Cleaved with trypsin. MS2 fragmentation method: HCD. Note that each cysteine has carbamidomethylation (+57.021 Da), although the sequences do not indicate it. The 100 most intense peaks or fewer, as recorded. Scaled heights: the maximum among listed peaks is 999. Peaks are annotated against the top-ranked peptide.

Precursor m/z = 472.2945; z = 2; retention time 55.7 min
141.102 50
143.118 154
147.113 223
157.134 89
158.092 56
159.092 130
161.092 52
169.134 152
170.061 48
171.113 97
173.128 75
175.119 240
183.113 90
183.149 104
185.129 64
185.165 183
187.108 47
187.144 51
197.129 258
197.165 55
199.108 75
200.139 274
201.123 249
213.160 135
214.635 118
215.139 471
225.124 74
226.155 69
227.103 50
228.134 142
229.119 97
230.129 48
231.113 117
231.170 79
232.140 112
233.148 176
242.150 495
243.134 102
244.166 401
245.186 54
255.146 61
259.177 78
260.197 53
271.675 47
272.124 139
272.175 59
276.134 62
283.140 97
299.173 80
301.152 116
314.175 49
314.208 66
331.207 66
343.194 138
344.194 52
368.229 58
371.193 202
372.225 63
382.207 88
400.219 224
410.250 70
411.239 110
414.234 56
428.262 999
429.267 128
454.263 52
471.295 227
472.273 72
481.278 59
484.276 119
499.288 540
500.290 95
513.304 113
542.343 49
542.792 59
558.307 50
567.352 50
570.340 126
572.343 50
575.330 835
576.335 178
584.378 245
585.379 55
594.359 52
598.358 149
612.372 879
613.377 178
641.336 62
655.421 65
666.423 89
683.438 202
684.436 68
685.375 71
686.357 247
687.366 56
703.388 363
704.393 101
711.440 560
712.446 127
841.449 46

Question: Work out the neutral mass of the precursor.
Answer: M = (m/z − 1.00728) × 2 = 942.574 Da.

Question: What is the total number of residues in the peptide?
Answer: The peptide has 9 residues.

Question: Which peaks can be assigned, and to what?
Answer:
- 215.139: y2-H2O
- 233.148: y2
- 272.124: internal-GDV
- 283.140: b3-H2O
- 301.152: b3
- 314.208: y3-H2O
- 371.193: internal-GDVV
- 372.225: a4
- 382.207: b4-H2O
- 400.219: b4
- 471.295: a5
- 481.278: b5-H2O
- 499.288: b5
- 500.290: b5 13C
- 584.378: a6
- 585.379: a6 13C
- 594.359: b6-H2O
- 612.372: b6
- 613.377: b6 13C
- 711.440: b7
- 712.446: b7 13C

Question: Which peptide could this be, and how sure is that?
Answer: KGDVVIVLT
Confidence in the match: 0.98